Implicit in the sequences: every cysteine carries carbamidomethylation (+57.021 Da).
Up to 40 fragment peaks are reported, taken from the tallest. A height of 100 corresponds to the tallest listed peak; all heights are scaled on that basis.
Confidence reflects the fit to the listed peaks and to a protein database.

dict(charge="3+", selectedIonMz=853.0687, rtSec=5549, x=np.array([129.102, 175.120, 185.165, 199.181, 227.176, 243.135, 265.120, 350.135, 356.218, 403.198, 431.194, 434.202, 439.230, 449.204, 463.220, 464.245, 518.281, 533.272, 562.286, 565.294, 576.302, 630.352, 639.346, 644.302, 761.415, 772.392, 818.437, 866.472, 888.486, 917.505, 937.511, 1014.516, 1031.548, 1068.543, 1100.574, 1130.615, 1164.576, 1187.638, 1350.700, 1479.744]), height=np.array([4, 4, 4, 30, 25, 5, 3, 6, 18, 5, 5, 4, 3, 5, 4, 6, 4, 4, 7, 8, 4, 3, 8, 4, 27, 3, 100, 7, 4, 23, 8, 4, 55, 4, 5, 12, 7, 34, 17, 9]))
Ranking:
* GKLVEAEDNMNCQMANITVTYR: 90%
Modifications: only the fixed ones | Cleavages seen: 6 of 21 | Protein: Small nuclear ribonucleoprotein Sm D3 (DPMN_100209, A0A9D4LH31) | Order not fixed by the main ion series: G1-Q13, N16-I17, T18-V19, T20-Y21
Assignments: y5 at 639.346, y8 at 937.511, y7 at 866.472, y9 at 1068.543, y1 at 175.120, y3 at 439.230

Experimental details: The specimen is from Dreissena rostriformis bugensis. Experimental condition: material: digestive gland. Digestion of the proteins employed trypsin. The peptides were measured on Q Exactive HF-X.